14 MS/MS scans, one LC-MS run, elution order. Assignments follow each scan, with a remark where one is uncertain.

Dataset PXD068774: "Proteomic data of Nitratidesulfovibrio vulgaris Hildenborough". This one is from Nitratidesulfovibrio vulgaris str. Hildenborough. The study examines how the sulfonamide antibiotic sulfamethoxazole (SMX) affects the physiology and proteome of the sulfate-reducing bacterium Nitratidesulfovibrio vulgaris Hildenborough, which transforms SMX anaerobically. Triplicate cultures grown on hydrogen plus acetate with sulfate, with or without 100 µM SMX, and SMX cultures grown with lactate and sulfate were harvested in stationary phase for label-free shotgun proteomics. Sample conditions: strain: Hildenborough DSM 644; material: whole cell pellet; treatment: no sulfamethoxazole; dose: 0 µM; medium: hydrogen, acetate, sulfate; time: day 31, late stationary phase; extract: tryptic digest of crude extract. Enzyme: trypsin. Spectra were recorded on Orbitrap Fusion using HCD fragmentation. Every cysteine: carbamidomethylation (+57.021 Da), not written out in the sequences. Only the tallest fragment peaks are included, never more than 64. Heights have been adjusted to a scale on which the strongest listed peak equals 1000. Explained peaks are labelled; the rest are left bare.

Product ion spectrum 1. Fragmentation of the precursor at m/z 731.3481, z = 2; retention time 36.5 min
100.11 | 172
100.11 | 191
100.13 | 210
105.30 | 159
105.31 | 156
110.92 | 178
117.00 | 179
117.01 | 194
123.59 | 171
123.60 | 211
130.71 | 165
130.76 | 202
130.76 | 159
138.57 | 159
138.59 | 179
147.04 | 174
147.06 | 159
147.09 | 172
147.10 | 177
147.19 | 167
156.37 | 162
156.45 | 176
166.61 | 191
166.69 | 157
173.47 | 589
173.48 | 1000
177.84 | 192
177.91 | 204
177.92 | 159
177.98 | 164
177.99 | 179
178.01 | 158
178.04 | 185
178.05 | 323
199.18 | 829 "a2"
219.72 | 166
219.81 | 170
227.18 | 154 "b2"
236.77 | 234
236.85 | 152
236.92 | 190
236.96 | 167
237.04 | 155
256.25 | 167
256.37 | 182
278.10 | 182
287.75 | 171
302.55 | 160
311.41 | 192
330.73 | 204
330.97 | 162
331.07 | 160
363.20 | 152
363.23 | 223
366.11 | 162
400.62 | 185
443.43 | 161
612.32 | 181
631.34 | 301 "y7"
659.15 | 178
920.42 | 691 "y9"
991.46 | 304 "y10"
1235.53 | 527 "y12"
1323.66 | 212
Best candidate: LIDEACEGGADAIK
How sure: fairly confident, 90%
Alternatives: n/a
Taxon: Nitratidesulfovibrio vulgaris | Measured neutral mass: 1460.682 Da | Order not shown by the fragments: D3-E4, C6-E7, G8-K14

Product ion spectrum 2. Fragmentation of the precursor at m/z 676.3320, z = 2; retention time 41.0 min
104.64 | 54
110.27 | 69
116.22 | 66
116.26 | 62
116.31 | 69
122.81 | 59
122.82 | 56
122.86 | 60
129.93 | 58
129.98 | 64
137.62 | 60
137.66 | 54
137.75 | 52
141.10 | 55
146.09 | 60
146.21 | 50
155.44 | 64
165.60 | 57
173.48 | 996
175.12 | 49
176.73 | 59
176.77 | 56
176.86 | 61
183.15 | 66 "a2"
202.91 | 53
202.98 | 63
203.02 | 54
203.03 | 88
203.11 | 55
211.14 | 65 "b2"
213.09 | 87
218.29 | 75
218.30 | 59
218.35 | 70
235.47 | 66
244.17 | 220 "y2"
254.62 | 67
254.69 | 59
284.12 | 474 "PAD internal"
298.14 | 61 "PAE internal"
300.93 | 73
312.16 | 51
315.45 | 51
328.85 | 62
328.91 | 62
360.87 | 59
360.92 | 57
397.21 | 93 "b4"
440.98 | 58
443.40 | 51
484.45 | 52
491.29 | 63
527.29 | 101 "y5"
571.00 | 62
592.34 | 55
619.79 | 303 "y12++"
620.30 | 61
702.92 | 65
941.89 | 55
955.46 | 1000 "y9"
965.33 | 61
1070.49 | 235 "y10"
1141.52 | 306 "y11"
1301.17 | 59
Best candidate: LPADPAEMGPEPK
How sure: confident, 99%
Alternatives: n/a
Taxon: Nitratidesulfovibrio vulgaris | Measured neutral mass: 1350.649 Da | Order not shown by the fragments: P5-M8, G9-E11, P12-K13

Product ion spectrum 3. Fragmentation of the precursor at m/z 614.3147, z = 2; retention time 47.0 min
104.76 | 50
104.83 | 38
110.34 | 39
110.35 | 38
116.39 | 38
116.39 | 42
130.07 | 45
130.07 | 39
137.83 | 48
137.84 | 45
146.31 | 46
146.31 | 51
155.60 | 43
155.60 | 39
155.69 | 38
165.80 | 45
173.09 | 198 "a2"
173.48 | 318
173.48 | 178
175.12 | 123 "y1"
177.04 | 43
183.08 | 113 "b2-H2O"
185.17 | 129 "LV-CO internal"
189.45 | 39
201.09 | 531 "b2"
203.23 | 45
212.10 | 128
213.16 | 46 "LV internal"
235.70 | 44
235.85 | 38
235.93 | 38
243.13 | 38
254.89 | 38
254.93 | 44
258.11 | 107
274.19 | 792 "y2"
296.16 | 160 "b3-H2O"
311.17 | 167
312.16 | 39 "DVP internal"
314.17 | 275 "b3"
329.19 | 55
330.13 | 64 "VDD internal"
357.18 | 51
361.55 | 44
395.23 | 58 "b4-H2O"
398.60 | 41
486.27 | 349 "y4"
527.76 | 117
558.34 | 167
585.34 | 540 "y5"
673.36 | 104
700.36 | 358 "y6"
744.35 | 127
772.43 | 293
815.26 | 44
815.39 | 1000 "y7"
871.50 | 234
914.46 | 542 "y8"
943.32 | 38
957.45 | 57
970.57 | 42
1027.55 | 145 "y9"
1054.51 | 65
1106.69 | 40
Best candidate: EALVDDVPDVR
How sure: confident, 99%
Alternatives: n/a
Taxon: Nitratidesulfovibrio vulgaris | Measured neutral mass: 1226.615 Da | Order not shown by the fragments: E1-A2, P8-D9

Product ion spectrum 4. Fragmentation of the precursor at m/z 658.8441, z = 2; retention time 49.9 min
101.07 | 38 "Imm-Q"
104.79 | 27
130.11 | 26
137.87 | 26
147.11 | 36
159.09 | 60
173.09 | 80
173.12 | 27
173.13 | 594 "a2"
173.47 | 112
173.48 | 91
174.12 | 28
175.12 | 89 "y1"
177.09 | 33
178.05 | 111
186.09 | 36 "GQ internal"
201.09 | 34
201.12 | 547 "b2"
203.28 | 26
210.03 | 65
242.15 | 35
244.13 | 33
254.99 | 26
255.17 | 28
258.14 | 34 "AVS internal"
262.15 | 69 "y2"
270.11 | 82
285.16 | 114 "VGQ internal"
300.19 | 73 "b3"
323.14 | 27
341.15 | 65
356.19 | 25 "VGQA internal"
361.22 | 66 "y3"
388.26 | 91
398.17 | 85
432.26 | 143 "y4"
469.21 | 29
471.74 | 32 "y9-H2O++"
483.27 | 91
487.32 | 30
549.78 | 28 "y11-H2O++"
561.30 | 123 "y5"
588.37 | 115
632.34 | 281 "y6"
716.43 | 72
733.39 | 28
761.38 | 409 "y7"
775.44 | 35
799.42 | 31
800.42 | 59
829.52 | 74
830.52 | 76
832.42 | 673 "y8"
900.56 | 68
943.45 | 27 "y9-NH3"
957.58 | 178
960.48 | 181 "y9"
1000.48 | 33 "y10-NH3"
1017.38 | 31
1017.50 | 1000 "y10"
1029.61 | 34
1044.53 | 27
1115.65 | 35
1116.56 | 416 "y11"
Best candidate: SIVGQAEAEAVSR
How sure: confident, 99%
Alternatives: n/a
Taxon: Nitratidesulfovibrio vulgaris | Measured neutral mass: 1315.674 Da | Order not shown by the fragments: S1-I2
Another precursor seems to contribute: EASAGALQTVLQK, charge 2, m/z 658.36; its peaks: y1 at 147.11; b2 at 201.09; y3 at 388.26; y4 at 487.32; y5 at 588.37; y6 at 716.43; y7 at 829.52; y8 at 900.56; y9 at 957.58; y11 at 1115.65

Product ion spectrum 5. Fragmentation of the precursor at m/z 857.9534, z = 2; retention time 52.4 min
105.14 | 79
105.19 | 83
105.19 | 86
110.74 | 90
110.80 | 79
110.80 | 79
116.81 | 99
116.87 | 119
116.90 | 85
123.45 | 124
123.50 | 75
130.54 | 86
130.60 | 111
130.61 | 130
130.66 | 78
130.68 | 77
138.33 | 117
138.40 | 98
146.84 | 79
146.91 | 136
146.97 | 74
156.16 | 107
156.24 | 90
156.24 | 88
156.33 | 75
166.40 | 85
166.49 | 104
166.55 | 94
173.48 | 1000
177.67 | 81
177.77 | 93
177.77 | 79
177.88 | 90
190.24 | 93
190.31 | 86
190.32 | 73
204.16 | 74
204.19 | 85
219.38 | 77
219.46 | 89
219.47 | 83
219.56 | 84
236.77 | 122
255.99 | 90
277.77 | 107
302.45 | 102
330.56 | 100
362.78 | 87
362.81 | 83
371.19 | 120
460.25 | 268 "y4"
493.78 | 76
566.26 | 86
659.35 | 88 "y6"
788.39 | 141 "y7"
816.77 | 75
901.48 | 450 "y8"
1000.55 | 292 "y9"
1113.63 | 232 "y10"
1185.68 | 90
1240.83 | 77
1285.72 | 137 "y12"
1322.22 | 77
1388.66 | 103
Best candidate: EGAATTALVLEAQPTRS
How sure: fairly confident, 90%
Alternatives: n/a
Taxon: Nitratidesulfovibrio vulgaris | Measured neutral mass: 1713.892 Da | Order not shown by the fragments: E1-T5, T6-A7, A12-Q13, P14-S17

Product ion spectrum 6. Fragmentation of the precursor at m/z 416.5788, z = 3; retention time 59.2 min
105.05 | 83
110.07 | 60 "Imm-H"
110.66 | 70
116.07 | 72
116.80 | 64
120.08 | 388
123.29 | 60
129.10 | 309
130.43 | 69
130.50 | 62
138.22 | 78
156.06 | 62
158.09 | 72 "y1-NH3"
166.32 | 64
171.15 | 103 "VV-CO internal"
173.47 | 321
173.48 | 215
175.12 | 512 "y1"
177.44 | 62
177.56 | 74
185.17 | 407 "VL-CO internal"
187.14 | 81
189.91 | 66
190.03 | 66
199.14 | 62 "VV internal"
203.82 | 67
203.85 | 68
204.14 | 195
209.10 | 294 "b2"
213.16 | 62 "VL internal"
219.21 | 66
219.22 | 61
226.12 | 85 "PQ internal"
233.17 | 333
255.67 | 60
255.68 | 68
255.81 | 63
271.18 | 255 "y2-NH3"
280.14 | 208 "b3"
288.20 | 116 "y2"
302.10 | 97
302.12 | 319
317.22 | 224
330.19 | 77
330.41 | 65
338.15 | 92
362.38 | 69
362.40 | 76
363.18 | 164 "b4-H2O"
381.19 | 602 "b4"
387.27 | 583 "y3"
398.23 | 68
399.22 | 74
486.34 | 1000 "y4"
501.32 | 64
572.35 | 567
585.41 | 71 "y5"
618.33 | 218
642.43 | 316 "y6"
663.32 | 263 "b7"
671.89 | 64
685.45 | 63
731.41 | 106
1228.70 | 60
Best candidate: AHATPQGVVVLR
How sure: confident, 99%
Alternatives: n/a
Taxon: Nitratidesulfovibrio vulgaris | Measured neutral mass: 1246.715 Da | Order not shown by the fragments: A1-H2, P5-Q6

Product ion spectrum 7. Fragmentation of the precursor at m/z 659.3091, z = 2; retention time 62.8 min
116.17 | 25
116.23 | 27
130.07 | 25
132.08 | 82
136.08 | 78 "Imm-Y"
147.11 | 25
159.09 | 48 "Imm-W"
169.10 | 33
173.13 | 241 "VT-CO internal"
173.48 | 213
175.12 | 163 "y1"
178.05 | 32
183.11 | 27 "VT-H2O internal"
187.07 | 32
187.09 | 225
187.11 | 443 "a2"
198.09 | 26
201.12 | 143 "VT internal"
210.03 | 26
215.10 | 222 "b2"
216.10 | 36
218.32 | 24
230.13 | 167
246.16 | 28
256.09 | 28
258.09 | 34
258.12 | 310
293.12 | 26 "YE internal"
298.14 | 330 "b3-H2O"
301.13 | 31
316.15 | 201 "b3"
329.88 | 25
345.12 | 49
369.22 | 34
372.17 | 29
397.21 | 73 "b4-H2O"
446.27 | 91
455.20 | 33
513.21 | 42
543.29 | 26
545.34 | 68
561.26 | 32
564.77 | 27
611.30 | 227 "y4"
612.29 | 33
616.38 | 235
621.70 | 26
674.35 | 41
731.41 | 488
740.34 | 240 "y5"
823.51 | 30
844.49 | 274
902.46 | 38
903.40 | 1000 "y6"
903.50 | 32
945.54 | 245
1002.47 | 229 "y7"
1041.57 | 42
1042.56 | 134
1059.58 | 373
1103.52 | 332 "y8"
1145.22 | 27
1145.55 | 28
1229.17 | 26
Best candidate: DVTVYESWYR
How sure: confident, 99%
Alternatives: n/a
Taxon: Nitratidesulfovibrio vulgaris | Measured neutral mass: 1316.604 Da | Order not shown by the fragments: D1-V2, S7-Y9
Another precursor seems to contribute: AWNTLDAVTVAR, charge 2, m/z 658.85; its peaks: y2 at 246.16; b2 at 258.12; b3 at 372.17; y4 at 446.27; y5 at 545.34; y6 at 616.38; y7 at 731.41; y8 at 844.49; y9 at 945.54; y10 at 1059.58

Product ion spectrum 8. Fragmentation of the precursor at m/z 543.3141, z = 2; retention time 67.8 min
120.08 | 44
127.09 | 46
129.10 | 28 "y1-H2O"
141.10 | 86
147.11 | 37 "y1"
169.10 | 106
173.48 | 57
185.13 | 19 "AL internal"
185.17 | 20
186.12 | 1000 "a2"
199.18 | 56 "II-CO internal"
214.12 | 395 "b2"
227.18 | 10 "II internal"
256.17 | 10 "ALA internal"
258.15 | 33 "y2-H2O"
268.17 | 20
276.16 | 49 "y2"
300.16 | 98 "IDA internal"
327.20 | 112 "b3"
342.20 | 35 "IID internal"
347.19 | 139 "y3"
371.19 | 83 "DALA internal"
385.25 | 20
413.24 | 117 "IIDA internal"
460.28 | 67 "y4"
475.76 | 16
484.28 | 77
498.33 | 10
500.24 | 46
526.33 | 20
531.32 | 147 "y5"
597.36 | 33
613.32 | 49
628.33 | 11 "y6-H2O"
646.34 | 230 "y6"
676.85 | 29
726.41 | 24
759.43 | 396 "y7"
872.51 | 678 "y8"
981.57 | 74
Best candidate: NVIIDALAEK
How sure: confident, 99%
Alternatives: n/a
Taxon: Nitratidesulfovibrio vulgaris | Measured neutral mass: 1084.614 Da | Order not shown by the fragments: N1-V2

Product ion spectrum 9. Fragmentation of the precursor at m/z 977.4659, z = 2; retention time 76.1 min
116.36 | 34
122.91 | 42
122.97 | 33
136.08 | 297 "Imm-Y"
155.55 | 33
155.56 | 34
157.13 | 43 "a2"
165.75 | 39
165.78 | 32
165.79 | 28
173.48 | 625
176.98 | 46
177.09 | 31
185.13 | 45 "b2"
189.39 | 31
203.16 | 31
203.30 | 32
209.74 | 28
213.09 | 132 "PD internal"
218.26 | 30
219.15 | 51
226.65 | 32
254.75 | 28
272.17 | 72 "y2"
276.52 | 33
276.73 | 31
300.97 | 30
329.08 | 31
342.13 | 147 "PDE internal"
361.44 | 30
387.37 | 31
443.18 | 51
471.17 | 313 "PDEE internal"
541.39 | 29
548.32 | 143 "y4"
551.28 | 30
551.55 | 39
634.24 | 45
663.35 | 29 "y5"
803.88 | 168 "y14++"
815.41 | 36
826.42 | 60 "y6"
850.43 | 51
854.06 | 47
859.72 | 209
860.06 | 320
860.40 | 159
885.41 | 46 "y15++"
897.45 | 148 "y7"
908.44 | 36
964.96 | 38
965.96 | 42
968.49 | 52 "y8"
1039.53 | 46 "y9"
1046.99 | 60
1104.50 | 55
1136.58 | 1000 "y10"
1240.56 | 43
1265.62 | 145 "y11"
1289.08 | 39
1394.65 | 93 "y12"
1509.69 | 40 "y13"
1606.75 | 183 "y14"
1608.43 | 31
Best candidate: ALYPDEEPAAAYDYLPR
How sure: confident, 99%
Alternatives: n/a
Taxon: Nitratidesulfovibrio vulgaris | Measured neutral mass: 1952.917 Da | Order not shown by the fragments: A1-L2, Y14-L15, P16-R17

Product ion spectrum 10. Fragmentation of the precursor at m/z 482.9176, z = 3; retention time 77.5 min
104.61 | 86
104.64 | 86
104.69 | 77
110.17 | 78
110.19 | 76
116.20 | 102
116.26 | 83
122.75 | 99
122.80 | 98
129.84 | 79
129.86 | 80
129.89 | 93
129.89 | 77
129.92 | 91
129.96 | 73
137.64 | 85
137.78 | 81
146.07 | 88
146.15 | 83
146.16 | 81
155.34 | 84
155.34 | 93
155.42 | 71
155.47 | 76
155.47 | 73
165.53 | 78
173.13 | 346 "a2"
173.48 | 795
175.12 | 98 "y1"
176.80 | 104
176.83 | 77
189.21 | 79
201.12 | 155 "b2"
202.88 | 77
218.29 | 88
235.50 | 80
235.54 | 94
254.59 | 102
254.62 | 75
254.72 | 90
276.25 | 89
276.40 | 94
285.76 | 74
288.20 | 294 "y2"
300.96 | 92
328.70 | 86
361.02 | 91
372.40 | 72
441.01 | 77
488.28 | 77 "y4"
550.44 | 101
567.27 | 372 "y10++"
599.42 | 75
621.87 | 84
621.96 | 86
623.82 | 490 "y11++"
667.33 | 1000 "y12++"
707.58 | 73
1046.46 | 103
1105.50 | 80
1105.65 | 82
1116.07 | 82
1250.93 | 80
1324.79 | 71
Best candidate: ISLGGMRDEAEIR
How sure: confident, 99%
Alternatives: n/a
Taxon: Nitratidesulfovibrio vulgaris | Measured neutral mass: 1445.731 Da | Order not shown by the fragments: G4-E9, A10-E11

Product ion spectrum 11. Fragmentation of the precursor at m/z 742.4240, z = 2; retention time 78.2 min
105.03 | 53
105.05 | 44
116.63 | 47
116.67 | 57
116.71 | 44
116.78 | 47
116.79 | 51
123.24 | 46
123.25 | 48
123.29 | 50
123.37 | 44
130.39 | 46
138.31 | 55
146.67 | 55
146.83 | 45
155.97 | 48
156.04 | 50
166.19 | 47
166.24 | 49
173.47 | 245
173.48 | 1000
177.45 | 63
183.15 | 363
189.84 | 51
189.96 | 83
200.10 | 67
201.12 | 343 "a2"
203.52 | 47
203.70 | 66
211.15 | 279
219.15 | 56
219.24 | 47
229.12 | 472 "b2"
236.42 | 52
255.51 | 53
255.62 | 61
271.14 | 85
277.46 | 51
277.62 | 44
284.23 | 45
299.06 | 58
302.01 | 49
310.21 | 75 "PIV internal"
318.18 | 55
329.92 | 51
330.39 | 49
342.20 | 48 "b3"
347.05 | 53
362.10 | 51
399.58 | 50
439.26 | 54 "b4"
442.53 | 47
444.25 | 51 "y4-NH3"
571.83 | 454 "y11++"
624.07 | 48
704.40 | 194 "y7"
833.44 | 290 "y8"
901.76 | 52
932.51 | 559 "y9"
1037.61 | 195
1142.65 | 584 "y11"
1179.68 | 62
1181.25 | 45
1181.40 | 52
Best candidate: DLLPIVEGSVVNTK
How sure: fairly confident, 90%
Alternatives: n/a
Taxon: Nitratidesulfovibrio vulgaris | Measured neutral mass: 1482.833 Da | Order not shown by the fragments: D1-L2, G8-K14

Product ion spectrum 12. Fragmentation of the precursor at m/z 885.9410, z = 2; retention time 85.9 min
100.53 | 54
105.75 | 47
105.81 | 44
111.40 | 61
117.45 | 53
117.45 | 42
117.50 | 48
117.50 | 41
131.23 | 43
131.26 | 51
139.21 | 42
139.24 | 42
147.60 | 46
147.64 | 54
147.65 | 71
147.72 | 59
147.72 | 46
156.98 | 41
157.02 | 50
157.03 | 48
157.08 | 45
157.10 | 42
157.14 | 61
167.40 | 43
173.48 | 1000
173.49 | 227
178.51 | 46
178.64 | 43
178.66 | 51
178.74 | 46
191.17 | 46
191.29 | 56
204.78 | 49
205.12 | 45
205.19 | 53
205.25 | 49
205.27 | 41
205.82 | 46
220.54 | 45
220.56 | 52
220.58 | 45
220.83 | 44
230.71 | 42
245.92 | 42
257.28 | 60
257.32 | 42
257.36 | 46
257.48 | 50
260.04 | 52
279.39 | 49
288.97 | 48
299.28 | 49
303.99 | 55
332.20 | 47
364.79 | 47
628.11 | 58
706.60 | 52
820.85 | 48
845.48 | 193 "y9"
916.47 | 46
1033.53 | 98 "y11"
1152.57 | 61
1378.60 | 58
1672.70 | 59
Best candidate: YALGDAFGMPVGSVTTGK
How sure: tentative, 60%
Alternatives: n/a
Measured neutral mass: 1769.867 Da

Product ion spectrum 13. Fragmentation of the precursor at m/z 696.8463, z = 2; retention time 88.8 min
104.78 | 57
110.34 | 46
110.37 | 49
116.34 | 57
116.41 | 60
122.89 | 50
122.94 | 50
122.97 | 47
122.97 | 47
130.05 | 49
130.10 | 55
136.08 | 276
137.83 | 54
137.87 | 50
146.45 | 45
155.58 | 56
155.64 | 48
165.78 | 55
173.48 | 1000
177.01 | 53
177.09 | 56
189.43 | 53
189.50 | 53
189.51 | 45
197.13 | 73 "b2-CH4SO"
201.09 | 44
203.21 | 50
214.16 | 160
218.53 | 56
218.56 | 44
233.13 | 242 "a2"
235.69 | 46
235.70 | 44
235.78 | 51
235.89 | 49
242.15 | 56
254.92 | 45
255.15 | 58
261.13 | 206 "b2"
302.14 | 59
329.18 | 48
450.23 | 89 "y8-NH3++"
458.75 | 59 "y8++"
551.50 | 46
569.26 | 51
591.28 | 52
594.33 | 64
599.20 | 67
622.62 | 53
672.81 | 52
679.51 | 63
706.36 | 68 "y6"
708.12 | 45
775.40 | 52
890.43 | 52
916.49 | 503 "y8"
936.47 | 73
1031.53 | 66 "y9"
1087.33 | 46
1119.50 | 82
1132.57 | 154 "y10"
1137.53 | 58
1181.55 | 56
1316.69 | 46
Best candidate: M(ox)LTDPIADMLTR
How sure: fairly confident, 90%
Alternatives: n/a
Taxon: Nitratidesulfovibrio vulgaris | Measured neutral mass: 1391.678 Da | Order not shown by the fragments: M1-L2, P5-I6, A7-R12

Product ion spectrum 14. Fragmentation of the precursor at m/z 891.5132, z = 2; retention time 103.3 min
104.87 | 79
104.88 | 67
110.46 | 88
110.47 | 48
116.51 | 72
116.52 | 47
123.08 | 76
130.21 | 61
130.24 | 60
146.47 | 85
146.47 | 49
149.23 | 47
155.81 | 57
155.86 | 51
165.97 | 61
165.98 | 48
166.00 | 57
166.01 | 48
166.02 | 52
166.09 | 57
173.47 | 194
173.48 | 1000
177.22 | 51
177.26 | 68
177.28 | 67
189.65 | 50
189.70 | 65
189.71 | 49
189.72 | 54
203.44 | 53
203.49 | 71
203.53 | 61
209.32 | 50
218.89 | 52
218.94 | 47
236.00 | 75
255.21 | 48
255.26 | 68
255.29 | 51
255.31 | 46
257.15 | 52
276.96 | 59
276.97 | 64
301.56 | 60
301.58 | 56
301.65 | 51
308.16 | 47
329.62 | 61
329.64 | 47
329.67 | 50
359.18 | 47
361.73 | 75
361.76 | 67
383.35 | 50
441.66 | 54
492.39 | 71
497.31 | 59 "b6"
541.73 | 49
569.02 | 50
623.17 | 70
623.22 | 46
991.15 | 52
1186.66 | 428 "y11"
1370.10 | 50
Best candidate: IVAGVGVPQVTAIMEAVK
How sure: tentative, 60%
Alternatives: n/a
Measured neutral mass: 1781.012 Da